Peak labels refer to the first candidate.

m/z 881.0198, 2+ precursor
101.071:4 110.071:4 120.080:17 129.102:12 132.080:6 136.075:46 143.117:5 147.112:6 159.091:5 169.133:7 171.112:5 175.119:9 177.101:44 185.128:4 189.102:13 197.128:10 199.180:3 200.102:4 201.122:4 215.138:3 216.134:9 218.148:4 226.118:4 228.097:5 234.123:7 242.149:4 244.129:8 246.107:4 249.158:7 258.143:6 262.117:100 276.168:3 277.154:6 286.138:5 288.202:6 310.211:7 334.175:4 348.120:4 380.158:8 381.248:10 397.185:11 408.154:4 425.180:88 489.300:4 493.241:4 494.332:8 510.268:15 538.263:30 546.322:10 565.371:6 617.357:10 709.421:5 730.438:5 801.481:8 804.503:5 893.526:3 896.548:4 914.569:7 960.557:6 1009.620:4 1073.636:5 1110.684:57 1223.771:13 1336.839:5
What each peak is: 120.08: imm(F), 129.10: y1-H2O, 136.08: imm(Y), 147.11: y1, 169.13: int. PV-CO, 177.10: a1, 185.13: int. LA, 197.13: int. PV, 201.12: y2-NH3, 218.15: y2, 234.12: a2, 242.15: int. LAG, 249.16: int. YI-CO, 258.14: int. GSL, 262.12: b2, 277.15: int. YI, 310.21: int. LPV, 334.18: int. GYI, 381.25: int. PVLA, 397.19: a3, 425.18: b3, 489.30: y5, 494.33: int. PVLAL, 510.27: a4, 538.26: b4, 546.32: y6, 565.37: int. PVLALA, 617.36: y7, 730.44: y8, 801.48: y9, 896.55: y10-H2O, 914.57: y10, 960.56: b8, 1110.68: y12, 1223.77: y13, 1336.84: y14
Match: [Carbamidomethyl]-FGYILPVLALAGSLAAK (75%)
Observed mass: 1760.025 Da

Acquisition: Protease: trypsin. MS2 spectra: HCD, acquired on Q Exactive HF.